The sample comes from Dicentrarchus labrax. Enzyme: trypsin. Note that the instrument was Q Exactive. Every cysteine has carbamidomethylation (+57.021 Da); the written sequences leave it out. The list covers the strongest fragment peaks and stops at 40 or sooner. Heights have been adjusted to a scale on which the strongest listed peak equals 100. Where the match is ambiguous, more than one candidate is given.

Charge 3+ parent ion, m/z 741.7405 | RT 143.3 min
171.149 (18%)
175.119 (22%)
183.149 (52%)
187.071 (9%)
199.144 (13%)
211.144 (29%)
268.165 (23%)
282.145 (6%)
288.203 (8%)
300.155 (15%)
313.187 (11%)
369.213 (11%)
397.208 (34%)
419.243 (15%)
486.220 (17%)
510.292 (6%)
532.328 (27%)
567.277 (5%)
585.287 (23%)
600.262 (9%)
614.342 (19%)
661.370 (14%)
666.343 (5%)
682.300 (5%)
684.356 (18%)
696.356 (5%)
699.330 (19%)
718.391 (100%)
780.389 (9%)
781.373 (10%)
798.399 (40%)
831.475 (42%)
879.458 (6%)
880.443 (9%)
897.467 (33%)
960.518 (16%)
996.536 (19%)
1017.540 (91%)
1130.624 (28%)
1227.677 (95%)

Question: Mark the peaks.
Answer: 175.119 = y1 +R, 288.203 = y2 +I, 419.243 = y3 +M, 532.328 = y4 +I, 661.370 = y5 +E, 718.391 = y6 +G, 831.475 = y7 +L, 960.518 = y8 +E, 1017.540 = y9 +G, 1130.624 = y10 +L, 1227.677 = y11 +P, 614.342 = y11^2, 199.144 = b2 +VV, 313.187 = b3 +N, 798.399 = b8, 897.467 = b9 +V, 996.536 = b10 +V, 780.389 = b8-18, 781.373 = b8-17, 879.458 = b9-18, 880.443 = b9-17, 171.149 = a2, 183.149 = internal PL-28, 187.071 = internal GE, 211.144 = internal PL, 268.165 = internal PLG, 282.145 = internal PTT-18, 300.155 = internal PTT, 397.208 = internal PLGE, 486.220 = internal PTTGE, 510.292 = internal PLGEL, 585.287 = internal PTTGEV

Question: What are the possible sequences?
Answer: VVNPTTGEVVPLGELGEIMIR (confidence 0.99)

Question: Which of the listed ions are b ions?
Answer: b2, b3, b8, b9 and b10.

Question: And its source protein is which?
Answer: Medium-chain acyl-CoA ligase ACSF2, mitochondrial (acsf2, A0A8C4DG55), residues 438 to 458.

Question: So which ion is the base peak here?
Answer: The ion y6 accounts for m/z 718.391: the last 6 residues (GEIMIR), charge 1+.